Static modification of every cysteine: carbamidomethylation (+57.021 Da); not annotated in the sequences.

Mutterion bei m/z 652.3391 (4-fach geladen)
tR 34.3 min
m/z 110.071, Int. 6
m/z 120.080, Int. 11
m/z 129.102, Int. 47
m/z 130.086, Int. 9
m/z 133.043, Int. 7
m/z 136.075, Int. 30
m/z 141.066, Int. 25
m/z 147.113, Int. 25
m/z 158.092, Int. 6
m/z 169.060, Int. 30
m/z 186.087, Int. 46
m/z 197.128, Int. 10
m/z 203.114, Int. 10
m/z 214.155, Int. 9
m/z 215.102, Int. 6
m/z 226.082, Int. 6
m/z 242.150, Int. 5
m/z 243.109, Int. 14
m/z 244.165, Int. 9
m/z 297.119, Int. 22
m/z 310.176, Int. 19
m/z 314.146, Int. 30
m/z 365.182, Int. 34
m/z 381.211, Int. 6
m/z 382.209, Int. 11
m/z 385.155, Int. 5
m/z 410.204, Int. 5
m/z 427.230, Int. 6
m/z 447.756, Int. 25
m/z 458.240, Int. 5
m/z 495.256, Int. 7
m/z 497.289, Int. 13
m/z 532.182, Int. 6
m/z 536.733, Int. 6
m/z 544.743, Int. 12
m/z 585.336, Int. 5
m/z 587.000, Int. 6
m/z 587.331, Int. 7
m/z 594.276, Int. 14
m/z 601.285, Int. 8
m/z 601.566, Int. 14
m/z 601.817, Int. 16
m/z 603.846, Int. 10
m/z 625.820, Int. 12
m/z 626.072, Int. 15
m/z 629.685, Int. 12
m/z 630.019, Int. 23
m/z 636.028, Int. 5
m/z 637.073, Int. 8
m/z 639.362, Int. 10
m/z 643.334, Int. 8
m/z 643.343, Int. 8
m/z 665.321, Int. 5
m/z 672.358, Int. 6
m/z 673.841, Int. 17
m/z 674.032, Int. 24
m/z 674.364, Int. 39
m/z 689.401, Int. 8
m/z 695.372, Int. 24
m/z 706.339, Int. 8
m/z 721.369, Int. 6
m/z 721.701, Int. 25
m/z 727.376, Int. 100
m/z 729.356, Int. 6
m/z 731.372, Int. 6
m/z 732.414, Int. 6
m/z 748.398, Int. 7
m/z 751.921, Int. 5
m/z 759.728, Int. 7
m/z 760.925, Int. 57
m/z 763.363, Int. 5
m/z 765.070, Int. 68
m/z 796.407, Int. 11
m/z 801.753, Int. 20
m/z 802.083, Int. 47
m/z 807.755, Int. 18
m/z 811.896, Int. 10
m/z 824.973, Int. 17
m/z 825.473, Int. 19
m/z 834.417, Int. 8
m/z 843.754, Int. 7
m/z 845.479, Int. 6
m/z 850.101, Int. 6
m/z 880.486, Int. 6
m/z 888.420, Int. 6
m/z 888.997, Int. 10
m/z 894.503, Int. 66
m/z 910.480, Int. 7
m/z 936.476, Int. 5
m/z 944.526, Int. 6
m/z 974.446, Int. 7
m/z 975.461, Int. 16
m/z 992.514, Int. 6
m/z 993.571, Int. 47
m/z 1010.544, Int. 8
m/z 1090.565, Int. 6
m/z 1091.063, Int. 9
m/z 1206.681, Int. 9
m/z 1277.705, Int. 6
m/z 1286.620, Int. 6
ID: ANQLCDQQKGSVANVVKASLNAYK (near certain)
Molecular formula: C110H184N34O37S | Error: -0.4 ppm | Bonds covered: 17 of 23 | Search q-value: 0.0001 | Order not fixed by the main ion series: A1-N2, D6-Q7, S11-V12, N14-V15, K17-A18, S19-L20
Peak annotations:
  129.10 y1-H2O
  130.09 y1-NH3
  133.04 immonium C(cam)
  136.08 immonium Y
  147.11 y1
  158.09 a2
  169.06 b2-NH3
  186.09 b2
  214.16 int QL-CO
  242.15 int QL
  243.11 int NQ
  297.12 b3-NH3
  310.18 y2
  314.15 b3
  381.21 y3
  410.20 b4-NH3
  427.23 b4
  447.76 y8++
  495.26 y4
  497.29 y9++
  532.18 int CDQQ
  603.85 y11++
  639.36 y12++
  674.03 y19+++
  674.36 y19+++ isotope
  695.37 y6
  727.38 y20+++
  732.41 y14++
  748.40 y7-H2O
  751.92 y15-H2O++
  760.93 y15++
  765.07 y21+++
  807.76 y22+++
  824.97 y16++
  825.47 y16++ isotope
  880.49 y17-NH3++
  889.00 y17++
  894.50 y8
  944.53 y18-NH3++
  993.57 y9
  1010.54 y19++
  1090.57 y20++
  1091.06 y20++ isotope
  1206.68 y11

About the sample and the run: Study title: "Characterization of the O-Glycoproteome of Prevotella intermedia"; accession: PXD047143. The origin of the sample is Prevotella intermedia ATCC 25611 = DSM 20706. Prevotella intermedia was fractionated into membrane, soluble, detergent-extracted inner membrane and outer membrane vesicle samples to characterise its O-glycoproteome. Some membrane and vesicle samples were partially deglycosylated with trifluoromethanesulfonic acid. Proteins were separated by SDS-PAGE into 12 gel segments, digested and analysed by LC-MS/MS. Experimental condition: strain: ATCC 25611. The proteins were cleaved with trypsin. The instrument in this experiment was Orbitrap Fusion Lumos.